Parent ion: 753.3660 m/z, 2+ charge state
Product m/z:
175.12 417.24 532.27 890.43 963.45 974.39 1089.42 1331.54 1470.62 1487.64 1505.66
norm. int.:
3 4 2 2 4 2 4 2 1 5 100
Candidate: ADLDKPATGSSSGGSR
Confidence in the match: 60%
Neutral mass: 1504.717 Da
Fragment assignments: {"175.12": "y1", "963.45": "y11"}

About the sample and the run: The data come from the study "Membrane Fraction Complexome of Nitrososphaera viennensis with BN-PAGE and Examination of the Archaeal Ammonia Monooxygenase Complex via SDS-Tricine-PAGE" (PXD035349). The sample originates from Nitrososphaera viennensis EN76. The sample: strain: EN76; material: membrane fraction; medium: freshwater medium with ammonium chloride and pyruvate; setting: continuous bioreactor culture; extract: n-dodecyl-beta-D-maltoside solubilised membrane proteins, gel bands. Protease for the digest: trypsin. Recorded on Q Exactive HF. These are deconvoluted peaks, so an ion of higher charge, the precursor included, can appear at its 1+ m/z.